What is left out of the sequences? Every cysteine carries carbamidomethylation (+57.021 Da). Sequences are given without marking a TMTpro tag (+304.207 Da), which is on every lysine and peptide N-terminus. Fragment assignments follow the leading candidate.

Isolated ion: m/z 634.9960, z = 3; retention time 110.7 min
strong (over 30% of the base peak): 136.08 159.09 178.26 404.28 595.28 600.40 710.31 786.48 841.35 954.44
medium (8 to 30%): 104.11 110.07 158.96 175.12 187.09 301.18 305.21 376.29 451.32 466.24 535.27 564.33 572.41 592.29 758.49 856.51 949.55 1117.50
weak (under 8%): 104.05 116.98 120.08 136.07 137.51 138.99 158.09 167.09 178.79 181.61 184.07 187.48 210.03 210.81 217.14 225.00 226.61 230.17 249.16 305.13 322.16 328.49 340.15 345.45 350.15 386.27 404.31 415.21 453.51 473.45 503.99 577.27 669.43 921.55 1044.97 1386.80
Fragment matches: imm. M 104.05 | imm. F 120.08 | imm. Y 136.08 | y1-NH3 158.09 | imm. W 159.09 | y1 175.12 | tag ion 305.21 | int(WY-CO) 322.16 | int(WY) 350.15 | a1 376.29 | b1 404.28 | y4 466.24 | a3 572.41 | y5-H2O 577.27 | y5 595.28 | b3 600.40 | y6 710.31 | a4 758.49 | b4 786.48 | y7 841.35 | a5 921.55 | b5 949.55 | y8 954.44 | y9 1117.50
Putative peptide: VPVWYIMDEFGSR - 99%
Calculated monoisotopic mass: 1901.9670 Da | Error: -0.5 ppm | Share of listed intensity explained: 69% | Protein: Tubulin--tyrosine ligase-like protein 12 (Ttll12, Q3UDE2) | Taxon: Mus musculus | Residues the ladder does not order: P2-V3, F10-S12

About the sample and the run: Organism of origin: Mus musculus. Recorded for this sample: material: heart. The proteins were cleaved with trypsin. Run on Orbitrap Fusion Lumos, fragmented with HCD.